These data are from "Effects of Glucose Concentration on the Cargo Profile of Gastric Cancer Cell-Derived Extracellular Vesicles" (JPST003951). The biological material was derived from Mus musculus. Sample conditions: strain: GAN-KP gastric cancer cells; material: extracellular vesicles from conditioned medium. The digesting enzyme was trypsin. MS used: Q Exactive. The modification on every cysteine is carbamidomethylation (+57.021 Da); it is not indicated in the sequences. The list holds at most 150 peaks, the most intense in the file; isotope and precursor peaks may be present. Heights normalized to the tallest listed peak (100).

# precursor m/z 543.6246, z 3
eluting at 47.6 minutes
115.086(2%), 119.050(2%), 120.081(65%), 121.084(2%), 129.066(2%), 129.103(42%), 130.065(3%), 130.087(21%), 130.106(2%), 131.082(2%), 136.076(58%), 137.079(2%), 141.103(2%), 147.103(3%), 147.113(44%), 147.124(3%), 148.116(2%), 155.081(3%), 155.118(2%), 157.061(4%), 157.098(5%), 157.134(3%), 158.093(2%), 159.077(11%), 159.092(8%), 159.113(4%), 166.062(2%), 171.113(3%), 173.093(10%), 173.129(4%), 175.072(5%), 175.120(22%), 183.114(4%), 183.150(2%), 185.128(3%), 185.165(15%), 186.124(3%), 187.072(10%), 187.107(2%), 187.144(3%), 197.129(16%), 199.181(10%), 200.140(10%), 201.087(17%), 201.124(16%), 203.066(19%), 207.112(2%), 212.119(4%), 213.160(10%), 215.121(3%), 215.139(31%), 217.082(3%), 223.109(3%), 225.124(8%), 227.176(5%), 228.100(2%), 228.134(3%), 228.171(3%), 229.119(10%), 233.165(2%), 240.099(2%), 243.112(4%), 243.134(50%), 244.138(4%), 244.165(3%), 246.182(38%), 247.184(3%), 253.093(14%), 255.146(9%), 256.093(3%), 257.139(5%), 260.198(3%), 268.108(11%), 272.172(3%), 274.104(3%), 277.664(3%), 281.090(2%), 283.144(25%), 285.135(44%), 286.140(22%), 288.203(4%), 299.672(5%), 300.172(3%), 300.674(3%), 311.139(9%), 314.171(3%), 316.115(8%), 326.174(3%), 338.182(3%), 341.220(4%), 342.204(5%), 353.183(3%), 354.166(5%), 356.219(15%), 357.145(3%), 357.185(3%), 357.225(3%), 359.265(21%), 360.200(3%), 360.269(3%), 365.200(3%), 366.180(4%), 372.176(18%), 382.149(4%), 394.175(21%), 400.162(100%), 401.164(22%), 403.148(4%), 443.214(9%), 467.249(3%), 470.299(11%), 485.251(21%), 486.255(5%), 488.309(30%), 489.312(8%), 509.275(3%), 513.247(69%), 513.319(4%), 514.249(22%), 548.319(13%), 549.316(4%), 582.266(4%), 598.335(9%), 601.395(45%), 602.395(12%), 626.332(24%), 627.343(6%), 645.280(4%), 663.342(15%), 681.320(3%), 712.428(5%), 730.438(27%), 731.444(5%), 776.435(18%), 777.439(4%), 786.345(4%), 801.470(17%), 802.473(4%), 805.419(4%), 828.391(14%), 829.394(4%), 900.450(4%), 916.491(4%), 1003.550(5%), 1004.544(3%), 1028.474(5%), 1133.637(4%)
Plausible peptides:
  FHDIISDAEIEIVK | secure, 99%
Mods: none | Monoisotopic mass: 1627.8457 Da | Explained intensity: 70% | Bonds covered: 12 of 13 | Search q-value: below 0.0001 | Protein's organism: Mus musculus | Order taken from the database: F1-H2
Assignments: Imm-F (120.08); Imm-F isotope (121.08); y1-H2O (129.10); y1-NH3 (130.09); y1-H2O isotope (130.11); y1 (147.11); y1 isotope (148.12); DA-CO internal (159.08); AE-CO internal (173.09); IS-CO internal (173.13); SD-CO internal (175.07); IS-H2O internal (183.11); IV-CO internal (185.17); DA internal (187.07); II-CO internal (199.18); AE internal (201.09); IS internal (201.12); SD internal (203.07); IV internal (213.16); EI-CO internal (215.14); EI-H2O internal (225.12); II internal (227.18); y2-H2O (228.17); DI internal (229.12); EI internal (243.13); EI internal isotope (244.14); y2 (246.18); y2 isotope (247.18); HD internal (253.09); SDA-H2O internal (256.09); a2 (257.14); SDA internal (274.10); b2 (285.14); AEI internal (314.17); DAE internal (316.12); DII internal (342.20); EIE-H2O internal (354.17); IEI internal (356.22); b6++ (357.19); IEI internal isotope (357.23); y3 (359.27); y3 isotope (360.27); HDI internal (366.18); EIE internal (372.18); b3-H2O (382.15); b3 (400.16); b3 isotope (401.16); SDAE internal (403.15); AEIE internal (443.21); y4-H2O (470.30); a4 (485.25); a4 isotope (486.26); y4 (488.31); y4 isotope (489.31); b4 (513.25); b4 isotope (514.25); a5 (598.34); y5 (601.40); y5 isotope (602.40); b5 (626.33); y6-H2O (712.43); y6 (730.44); y6 isotope (731.44); y7 (801.47); y7 isotope (802.47); b7 (828.39); b7 isotope (829.39); b9 (1028.47)